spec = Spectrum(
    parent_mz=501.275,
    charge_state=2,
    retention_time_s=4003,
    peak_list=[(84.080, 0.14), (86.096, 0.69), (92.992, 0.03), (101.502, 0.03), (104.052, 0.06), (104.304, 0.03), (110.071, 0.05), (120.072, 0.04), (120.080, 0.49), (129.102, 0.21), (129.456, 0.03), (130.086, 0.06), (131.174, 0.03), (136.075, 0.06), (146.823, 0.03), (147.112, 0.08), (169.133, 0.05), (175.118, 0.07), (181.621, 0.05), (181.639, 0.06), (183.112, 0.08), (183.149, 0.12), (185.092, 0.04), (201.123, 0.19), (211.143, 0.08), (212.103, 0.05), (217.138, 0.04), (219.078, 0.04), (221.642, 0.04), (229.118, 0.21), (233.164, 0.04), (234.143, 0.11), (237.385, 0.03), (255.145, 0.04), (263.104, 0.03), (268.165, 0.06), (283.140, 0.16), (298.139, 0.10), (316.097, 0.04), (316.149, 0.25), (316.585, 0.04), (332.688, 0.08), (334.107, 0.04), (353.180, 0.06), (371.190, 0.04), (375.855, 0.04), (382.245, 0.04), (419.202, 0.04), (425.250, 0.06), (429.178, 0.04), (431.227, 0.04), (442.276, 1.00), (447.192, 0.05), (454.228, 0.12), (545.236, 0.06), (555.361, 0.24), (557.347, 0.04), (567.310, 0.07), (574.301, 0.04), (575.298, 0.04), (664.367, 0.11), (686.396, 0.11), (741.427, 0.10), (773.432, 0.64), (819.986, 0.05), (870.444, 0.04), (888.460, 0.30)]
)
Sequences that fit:
1) IDSMIPIGR - 99%
Chemical formula: C43H76N12O13S
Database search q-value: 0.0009
Source protein: ATP synthase subunit alpha, chloroplastic (atpA, P56757)
Protein positions: 154-162
Neutral mass: 1000.535 Da
Peptide ends: one end was not made by the enzyme
Residues the ladder does not order: P6-G8
Peak annotations: 175.12 y1, 442.28 y4, 221.64 y4++, 555.36 y5, 686.40 y6, 773.43 y7, 888.46 y8, 229.12 b2, 316.15 b3, 447.19 b4, 425.25 y4-NH3, 870.44 y8-H2O, 298.14 b3-H2O, 429.18 b4-H2O, 201.12 a2, 183.15 IP-CO internal, 211.14 IP internal, 219.08 SM internal, 268.17 PIG internal, 316.10 DSM-H2O internal, 334.11 DSM internal, 86.10 imm L/I, 104.05 imm M

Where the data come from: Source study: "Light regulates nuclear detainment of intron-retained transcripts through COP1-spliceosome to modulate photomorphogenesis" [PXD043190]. In terms of species, the sample is from Arabidopsis thaliana. The enzyme used for digestion was trypsin. MS/MS on Orbitrap Fusion, fragmentation by HCD.